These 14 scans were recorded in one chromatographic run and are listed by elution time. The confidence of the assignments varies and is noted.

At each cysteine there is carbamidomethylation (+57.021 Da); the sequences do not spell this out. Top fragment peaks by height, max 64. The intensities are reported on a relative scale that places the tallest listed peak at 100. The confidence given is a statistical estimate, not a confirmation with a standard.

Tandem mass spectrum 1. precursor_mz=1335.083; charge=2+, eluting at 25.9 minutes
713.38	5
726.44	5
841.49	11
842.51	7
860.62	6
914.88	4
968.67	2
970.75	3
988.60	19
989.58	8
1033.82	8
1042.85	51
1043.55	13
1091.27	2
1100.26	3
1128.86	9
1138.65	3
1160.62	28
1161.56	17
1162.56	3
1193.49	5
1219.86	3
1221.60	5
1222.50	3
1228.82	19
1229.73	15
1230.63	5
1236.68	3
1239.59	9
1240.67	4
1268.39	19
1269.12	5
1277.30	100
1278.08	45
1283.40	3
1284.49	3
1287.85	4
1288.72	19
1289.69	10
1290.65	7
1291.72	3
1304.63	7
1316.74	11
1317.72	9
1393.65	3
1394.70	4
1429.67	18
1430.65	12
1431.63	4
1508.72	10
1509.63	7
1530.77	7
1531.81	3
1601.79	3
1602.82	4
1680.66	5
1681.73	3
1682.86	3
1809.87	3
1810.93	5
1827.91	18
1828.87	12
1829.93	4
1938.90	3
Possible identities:
1) DPAEGN(deam)GAQPEATPGDGDKPEETQEK with an M+1 precursor, 90%
Annotated peaks:
- b8, 713.38
- b9, 841.49
- y7, 860.62
- y8, 988.60
- y8 13C, 989.58
- y20++, 1042.85
- y21++, 1100.26
- y22++, 1128.86
- b12, 1138.65
- y10, 1160.62
- y10 13C, 1161.56
- b13-H2O, 1221.60
- y24++, 1228.82
- b13, 1239.59
- b13 13C, 1240.67
- y25-H2O++, 1268.39
- y25++, 1277.30
- b15, 1393.65
- b15 13C, 1394.70
- y13, 1429.67
- y13 13C, 1430.65
- b16, 1508.72
- b16 13C, 1509.63
- y14, 1530.77
- y14 13C, 1531.81
- y15, 1601.79
- y15 13C, 1602.82
- b18, 1680.66
- b18 13C, 1681.73
- y17-H2O, 1809.87
- y17-NH3, 1810.93
- y17, 1827.91
- y17 13C, 1828.87
- y18-NH3, 1938.90

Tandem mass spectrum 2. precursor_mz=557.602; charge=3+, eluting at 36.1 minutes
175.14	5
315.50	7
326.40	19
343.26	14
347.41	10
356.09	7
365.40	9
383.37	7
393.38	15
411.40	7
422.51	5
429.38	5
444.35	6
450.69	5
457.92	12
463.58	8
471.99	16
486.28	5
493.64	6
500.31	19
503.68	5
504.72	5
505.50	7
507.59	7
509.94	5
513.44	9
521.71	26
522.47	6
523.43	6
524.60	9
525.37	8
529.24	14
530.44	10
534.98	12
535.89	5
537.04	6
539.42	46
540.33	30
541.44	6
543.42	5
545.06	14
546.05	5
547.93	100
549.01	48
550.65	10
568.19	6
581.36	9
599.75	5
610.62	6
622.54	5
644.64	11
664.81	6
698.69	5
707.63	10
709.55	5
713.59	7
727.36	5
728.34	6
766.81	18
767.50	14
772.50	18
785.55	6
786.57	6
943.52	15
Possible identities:
1) AWGNNQ(deam)DGVVASQPAR, 30%
2) AWGNN(deam)QDGVVASQPAR, 20%
3) AWGN(deam)NQDGVVASQPAR, 10%
Same sequence; the site is what is uncertain.
Annotated peaks, assuming the first:
- y1, 175.14
- y3, 343.26
- b4, 429.38
- y10++, 500.31
- b10++, 521.71
- b5, 543.42
- b13++, 664.81
- y14++, 707.63
- y7, 728.34
- b9, 943.52

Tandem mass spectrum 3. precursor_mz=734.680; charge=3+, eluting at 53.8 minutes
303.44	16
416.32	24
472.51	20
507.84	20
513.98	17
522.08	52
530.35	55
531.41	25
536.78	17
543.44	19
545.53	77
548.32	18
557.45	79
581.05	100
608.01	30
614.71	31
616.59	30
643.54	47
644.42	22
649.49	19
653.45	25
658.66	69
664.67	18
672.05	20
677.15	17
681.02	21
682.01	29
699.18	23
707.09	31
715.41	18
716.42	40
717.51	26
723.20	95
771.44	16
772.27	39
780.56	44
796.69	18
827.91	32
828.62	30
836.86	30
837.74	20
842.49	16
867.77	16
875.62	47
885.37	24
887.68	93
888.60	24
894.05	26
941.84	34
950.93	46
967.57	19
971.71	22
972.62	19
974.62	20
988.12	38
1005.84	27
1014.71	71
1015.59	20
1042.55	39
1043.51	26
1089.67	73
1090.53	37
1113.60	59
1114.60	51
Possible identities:
1) VETLHDFEAAN(deam)SDELNLQR, 95%
Annotated peaks:
- y2, 303.44
- y3, 416.32
- b9++, 522.08
- y4, 530.35
- y4 13C, 531.41
- y9++, 545.53
- b10-H2O++, 548.32
- b10++, 557.45
- y10++, 581.05
- b11++, 614.71
- y11++, 616.59
- y5, 643.54
- y5 13C, 644.42
- b12-H2O++, 649.49
- b12++, 658.66
- y12-H2O++, 672.05
- y12++, 681.02
- b14-H2O++, 771.44
- y6, 772.27
- b14++, 780.56
- b15++, 836.86
- b7, 842.49
- y7, 887.68
- y7 13C, 888.60
- b16++, 894.05
- b17++, 950.93
- b8, 971.71
- y8, 974.62
- b18++, 1014.71
- b9, 1042.55
- b9 13C, 1043.51
- y9, 1089.67
- y9 13C, 1090.53
- b10, 1113.60
- b10 13C, 1114.60

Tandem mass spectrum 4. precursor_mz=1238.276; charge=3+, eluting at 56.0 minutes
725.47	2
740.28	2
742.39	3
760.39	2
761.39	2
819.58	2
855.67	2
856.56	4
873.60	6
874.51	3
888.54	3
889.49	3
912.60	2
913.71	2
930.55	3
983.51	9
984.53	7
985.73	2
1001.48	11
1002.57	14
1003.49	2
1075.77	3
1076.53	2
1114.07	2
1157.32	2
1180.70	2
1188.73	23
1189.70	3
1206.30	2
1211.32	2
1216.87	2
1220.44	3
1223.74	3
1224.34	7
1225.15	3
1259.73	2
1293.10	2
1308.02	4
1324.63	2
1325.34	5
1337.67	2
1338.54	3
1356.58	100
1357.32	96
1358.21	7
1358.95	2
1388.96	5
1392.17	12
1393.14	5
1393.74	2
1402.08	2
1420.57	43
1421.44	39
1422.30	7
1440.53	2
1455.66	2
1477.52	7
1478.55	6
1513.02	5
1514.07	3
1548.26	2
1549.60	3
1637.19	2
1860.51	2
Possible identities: unknown

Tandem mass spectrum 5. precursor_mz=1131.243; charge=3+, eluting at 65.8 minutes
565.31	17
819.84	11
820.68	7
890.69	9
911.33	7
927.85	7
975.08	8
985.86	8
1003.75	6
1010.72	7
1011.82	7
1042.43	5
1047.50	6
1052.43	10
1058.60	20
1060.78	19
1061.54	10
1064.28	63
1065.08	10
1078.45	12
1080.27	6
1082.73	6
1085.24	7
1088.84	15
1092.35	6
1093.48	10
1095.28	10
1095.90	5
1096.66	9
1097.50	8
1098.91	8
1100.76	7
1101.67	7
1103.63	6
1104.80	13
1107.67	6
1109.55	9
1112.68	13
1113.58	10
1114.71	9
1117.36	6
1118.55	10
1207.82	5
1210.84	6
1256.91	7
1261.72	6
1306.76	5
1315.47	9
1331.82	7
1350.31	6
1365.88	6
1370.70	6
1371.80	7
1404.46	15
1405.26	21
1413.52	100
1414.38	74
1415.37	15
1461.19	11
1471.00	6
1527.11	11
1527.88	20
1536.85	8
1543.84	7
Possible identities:
1) TVHNIPVTSN(deam)KDDDESPGLYGFLHVIVHSAK with an M+1 precursor, 70%
2) TVHNIPVTSNKDDDESPGLYGFLHVIVHSAK with an M+2 precursor, 15%
Either deamidation, or the instrument picked a heavier isotope.
Annotated peaks, assuming the first:
- b5, 565.31
- y15++, 819.84
- y8, 890.69
- y17++, 927.85
- y9, 1003.75
- y19++, 1042.43
- b10-NH3, 1047.50
- y29+++ or b10, 1064.28
- y11, 1207.82
- y24++, 1315.47
- y12, 1370.70
- y26++, 1413.52
- y27-H2O++, 1461.19
- y28++, 1527.11
- b28++, 1543.84

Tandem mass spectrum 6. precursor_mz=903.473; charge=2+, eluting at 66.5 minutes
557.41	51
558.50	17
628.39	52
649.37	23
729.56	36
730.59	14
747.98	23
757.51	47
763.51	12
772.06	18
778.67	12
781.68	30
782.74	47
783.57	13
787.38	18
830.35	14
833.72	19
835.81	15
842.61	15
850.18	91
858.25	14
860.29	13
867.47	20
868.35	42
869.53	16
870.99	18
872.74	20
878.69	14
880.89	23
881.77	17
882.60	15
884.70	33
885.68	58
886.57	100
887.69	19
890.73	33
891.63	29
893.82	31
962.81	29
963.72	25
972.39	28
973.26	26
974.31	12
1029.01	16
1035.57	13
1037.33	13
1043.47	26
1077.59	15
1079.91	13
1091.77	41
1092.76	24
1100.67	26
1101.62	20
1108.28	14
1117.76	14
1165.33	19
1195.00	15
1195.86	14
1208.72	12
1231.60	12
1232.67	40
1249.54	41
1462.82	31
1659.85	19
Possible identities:
1) MLVTEDNVFEAPTLVK, 99%
Annotated peaks:
- y5, 557.41
- y5 13C, 558.50
- y6, 628.39
- y7, 757.51
- y14++, 781.68
- y10-NH3, 1100.67
- y10-NH3 13C, 1101.62
- y10, 1117.76
- b11-H2O, 1231.60
- y11, 1232.67
- b11, 1249.54
- y13, 1462.82
- b15, 1659.85

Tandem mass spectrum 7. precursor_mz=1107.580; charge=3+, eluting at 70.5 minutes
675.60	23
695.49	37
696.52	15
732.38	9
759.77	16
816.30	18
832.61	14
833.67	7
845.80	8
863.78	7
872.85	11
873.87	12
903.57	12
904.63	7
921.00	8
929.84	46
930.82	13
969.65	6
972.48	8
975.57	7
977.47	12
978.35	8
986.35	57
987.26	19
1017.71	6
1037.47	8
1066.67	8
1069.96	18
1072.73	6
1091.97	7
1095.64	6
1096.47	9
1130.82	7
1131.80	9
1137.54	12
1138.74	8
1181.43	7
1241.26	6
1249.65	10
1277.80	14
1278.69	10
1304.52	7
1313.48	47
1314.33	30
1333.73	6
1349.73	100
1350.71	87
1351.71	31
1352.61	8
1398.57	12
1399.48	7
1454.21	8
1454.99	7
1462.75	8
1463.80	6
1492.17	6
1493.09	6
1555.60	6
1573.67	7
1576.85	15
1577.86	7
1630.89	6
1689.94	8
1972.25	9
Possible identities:
1) IPADQ(deam)GIAGHVATTGQILNIPDAYAHPLFYR, 55%
2) IPADQGIAGHVATTGQ(deam)ILNIPDAYAHPLFYR, 15%
3) IPADQGIAGHVATTGQILNIPDAYAHPLFYR with an M+1 precursor, 5%
Annotated peaks, assuming the first:
- y11++, 675.60
- y5, 695.49
- b16++, 759.77
- b17++, 816.30
- y6, 832.61
- y6 13C, 833.67
- y14++, 845.80
- b18++, 872.85
- y7, 903.57
- y7 13C, 904.63
- b19++, 929.84
- y27+++, 975.57
- b20++ or y17-NH3++, 986.35
- y8, 1066.67
- y30+++, 1069.96
- y19++, 1095.64
- y9, 1137.54
- y9 13C, 1138.74
- y23++, 1277.80
- y24++, 1313.48
- b14, 1333.73
- y11, 1349.73
- y11 13C, 1350.71
- y26++, 1398.57
- y12 or y27++, 1462.75
- y13, 1576.85
- y13 13C, 1577.86
- y14, 1689.94
- b20, 1972.25

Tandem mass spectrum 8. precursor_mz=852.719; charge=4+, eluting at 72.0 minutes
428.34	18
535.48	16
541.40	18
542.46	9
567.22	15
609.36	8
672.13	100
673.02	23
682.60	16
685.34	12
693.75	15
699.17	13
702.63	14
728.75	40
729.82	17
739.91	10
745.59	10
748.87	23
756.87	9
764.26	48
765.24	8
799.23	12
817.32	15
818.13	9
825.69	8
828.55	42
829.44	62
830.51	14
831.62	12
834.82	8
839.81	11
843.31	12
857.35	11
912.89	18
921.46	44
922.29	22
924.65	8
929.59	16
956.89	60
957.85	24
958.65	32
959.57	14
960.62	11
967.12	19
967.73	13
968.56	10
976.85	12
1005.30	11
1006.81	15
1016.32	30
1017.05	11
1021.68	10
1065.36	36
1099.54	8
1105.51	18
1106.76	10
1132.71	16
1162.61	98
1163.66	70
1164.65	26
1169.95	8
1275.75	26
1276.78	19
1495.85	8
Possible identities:
1) LTFFNSTLNTSGLVAQ(deam)GEALPIPGAHRPGLVTK, 55%
2) LTFFNSTLNTSGLVAQGEALPIPGAHRPGLVTK with an M+1 precursor, 25%
Either deamidation, or the instrument picked a heavier isotope.
Annotated peaks, assuming the first:
- y13++, 672.13
- y15++, 764.26
- y16++, 828.55
- y17++, 857.35
- y18++, 921.46
- b8, 924.65
- y19++, 956.89
- b19++, 976.85
- y20++, 1006.81
- y30+++, 1016.32
- y31+++, 1065.36
- y11, 1132.71
- b14, 1495.85

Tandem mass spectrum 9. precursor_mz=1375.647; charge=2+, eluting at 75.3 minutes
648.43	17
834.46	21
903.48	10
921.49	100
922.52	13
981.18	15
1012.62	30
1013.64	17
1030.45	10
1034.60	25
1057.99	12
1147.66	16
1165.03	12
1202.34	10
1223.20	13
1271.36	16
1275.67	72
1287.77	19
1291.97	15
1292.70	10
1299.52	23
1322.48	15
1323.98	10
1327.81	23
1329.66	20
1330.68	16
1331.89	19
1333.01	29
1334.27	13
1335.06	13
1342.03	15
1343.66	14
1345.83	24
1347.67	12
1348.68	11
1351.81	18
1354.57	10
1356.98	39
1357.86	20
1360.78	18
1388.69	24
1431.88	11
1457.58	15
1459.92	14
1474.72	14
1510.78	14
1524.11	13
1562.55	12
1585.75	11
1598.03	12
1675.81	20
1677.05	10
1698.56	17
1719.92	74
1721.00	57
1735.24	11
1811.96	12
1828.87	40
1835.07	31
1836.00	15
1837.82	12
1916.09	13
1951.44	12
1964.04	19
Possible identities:
1) QNTDIVDEDPYAIQIISWCPESR with an M+1 precursor, 99%
Annotated peaks:
- y5, 648.43
- y6, 834.46
- y7-H2O, 903.48
- y7, 921.49
- y7 13C, 922.52
- b9-H2O, 1012.62
- b9-H2O 13C, 1013.64
- b9, 1030.45
- y8, 1034.60
- y9, 1147.66
- y10, 1275.67
- b12-H2O, 1343.66
- y11, 1388.69
- y12, 1459.92
- b13, 1474.72
- b14-NH3, 1585.75
- y14, 1719.92
- y14 13C, 1721.00
- b16-NH3, 1811.96
- b16, 1828.87
- y15, 1835.07
- y15 13C, 1836.00
- b17, 1916.09
- y16, 1964.04

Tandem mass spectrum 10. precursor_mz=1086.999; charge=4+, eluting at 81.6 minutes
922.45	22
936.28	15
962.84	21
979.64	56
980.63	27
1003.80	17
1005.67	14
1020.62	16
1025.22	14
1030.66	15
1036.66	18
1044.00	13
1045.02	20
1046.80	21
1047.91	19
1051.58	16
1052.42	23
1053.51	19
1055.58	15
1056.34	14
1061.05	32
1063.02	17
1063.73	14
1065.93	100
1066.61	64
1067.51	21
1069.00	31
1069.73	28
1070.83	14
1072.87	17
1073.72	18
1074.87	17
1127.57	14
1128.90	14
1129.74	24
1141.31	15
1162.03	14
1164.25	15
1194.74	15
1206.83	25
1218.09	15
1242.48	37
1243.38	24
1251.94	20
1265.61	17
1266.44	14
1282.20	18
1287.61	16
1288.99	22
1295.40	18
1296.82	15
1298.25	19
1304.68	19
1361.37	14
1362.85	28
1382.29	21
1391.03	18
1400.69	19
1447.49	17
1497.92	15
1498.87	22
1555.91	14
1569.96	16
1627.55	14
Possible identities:
1) TASIKPEVALLDTQDMEN(deam)MSDDDGWEFVNLGDQQSFGIK, 30%
2) TASIKPEVALLDTQ(deam)DMENMSDDDGWEFVNLGDQQSFGIK, 15%
3) TASIKPEVALLDTQDMENMSDDDGWEFVNLGDQQSFGIK with an M+1 precursor, 10%
Annotated peaks, assuming the first:
- y9, 979.64
- y9 13C, 980.63
- b19++, 1045.02
- y21++ or b22-H2O++, 1194.74
- y11, 1206.83
- y24++, 1382.29
- b26++, 1447.49
- b29++, 1627.55

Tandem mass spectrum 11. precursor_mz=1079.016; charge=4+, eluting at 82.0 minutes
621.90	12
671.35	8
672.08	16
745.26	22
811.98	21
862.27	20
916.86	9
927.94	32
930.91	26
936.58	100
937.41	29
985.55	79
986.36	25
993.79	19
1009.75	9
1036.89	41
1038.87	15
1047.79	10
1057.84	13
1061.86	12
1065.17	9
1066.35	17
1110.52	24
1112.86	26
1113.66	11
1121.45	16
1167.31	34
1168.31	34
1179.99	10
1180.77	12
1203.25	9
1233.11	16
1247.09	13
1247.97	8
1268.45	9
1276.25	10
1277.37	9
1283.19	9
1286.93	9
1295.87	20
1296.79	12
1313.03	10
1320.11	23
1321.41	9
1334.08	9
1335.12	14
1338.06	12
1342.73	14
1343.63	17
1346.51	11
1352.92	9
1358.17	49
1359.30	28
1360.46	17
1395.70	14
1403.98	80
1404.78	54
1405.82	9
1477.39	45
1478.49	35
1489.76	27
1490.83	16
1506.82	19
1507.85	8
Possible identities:
1) QIADFMASTSHAVFPASSMNFSMMTPINDLHTADSLN(deam)LAK, 45%
2) QIADFMASTSHAVFPASSMNFSMMTPIN(deam)DLHTADSLNLAK, 35%
Same sequence; the site is what is uncertain.
Annotated peaks, assuming the first:
- y15++, 811.98
- y17++, 927.94
- y26+++, 936.58
- y27+++, 985.55
- b20++, 1047.79
- y20++, 1110.52
- y21++, 1167.31
- y22++, 1233.11
- b24++, 1295.87
- y24++, 1320.11
- y38+++, 1358.17
- y26++, 1403.98
- y27++, 1477.39
- b14-NH3, 1489.76
- b14-NH3 13C, 1490.83
- b14, 1506.82
- b14 13C, 1507.85

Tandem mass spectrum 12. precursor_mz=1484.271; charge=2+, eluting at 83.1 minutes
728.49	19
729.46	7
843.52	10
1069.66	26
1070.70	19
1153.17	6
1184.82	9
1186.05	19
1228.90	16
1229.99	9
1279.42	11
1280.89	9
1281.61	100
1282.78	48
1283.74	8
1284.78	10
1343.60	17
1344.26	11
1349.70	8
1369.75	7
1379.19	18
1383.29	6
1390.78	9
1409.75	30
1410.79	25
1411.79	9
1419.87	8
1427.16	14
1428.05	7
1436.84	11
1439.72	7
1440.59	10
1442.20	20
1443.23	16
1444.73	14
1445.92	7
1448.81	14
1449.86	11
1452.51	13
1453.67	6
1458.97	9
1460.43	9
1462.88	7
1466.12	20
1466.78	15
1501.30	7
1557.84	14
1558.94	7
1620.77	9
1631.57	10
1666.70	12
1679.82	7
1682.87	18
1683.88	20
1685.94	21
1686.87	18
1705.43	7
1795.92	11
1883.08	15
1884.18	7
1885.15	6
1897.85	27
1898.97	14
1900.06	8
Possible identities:
1) LPAEVSPINYSLCLKPDLLDFTFEGK with an M+1 precursor, 95%
Annotated peaks:
- y6, 728.49
- y6 13C, 729.46
- y7 or b15++, 843.52
- y9, 1069.66
- y9 13C, 1070.70
- y11, 1281.61
- y11 13C, 1282.78
- b12, 1284.78
- y24-H2O++, 1369.75
- y24++, 1379.19
- y12, 1409.75
- y12 13C, 1410.79
- y25++, 1427.16
- b13, 1444.73
- b13 13C, 1445.92
- b14, 1557.84
- b14 13C, 1558.94
- y14, 1682.87
- y14 13C, 1683.88
- b15, 1685.94
- b15 13C, 1686.87
- y15, 1795.92
- y16, 1883.08
- y16 13C, 1884.18

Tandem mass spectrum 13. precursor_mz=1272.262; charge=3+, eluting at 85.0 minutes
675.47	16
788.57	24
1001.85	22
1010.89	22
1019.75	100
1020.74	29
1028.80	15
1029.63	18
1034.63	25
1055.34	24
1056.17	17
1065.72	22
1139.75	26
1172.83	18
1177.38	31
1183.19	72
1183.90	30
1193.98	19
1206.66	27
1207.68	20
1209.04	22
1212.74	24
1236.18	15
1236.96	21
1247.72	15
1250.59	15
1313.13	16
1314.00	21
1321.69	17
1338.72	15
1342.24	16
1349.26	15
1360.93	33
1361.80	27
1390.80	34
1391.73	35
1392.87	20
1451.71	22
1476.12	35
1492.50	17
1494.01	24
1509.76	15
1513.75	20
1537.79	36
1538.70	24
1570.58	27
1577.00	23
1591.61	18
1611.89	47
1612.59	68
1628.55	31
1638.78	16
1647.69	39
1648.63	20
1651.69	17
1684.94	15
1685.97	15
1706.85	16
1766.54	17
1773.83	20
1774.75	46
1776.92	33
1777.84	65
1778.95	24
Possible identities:
1) GPLPGVEFVLEHDGEEAPQ(deam)QFSEDGDFVIDNLEGK, 25%
2) GPLPGVEFVLEHDGEEAPQQ(deam)FSEDGDFVIDNLEGK, 15%
3) GPLPGVEFVLEHDGEEAPQQFSEDGDFVIDNLEGK with an M+1 precursor, 10%
Annotated peaks, assuming the first:
- y6, 675.47
- y7, 788.57
- y18++, 1019.75
- y9, 1034.63
- b21++, 1139.75
- b22++, 1183.19
- y11, 1206.66
- y11 13C, 1207.68
- b23++ or a12, 1247.72
- y12, 1321.69
- b13, 1390.80
- y27++, 1509.76
- y14, 1537.79
- y14 13C, 1538.70
- b30++, 1628.55
- y29++, 1647.69
- y15, 1684.94
- y15 13C, 1685.97
- y32++, 1774.75
- b17, 1776.92

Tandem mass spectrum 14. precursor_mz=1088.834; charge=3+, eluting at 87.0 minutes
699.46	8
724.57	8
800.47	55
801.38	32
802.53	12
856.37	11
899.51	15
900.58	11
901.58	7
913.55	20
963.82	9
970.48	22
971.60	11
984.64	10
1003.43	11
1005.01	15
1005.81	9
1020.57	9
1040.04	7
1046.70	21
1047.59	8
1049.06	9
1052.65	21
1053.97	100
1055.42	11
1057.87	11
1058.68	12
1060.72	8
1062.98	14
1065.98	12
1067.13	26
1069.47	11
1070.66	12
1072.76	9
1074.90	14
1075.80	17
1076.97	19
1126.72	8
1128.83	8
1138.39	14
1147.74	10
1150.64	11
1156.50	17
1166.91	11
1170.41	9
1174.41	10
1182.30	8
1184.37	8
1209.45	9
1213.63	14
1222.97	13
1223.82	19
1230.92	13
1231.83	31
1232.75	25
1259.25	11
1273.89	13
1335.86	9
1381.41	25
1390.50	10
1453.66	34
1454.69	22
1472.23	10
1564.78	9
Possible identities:
1) WIGQPPGLSDVLAGLELEDECAGCTDGTFR with an M+1 precursor, 25%
2) WIGQ(deam)PPGLSDVLAGLELEDECAGCTDGTFR, 20%
Either deamidation, or the instrument picked a heavier isotope.
Annotated peaks, assuming the first:
- y7, 856.37
- y8, 913.55
- b20++, 1060.72
- b11, 1150.64
- y26++, 1390.50

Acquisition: The origin of the sample is Mus musculus. Sample conditions: run type: fraction series; material: brain; extract: whole proteome, in-gel tryptic digest; fraction: 5. The digesting enzyme was trypsin. How were the spectra acquired? On LTQ Orbitrap, using CID. Fragment tolerance: 0.5 m/z.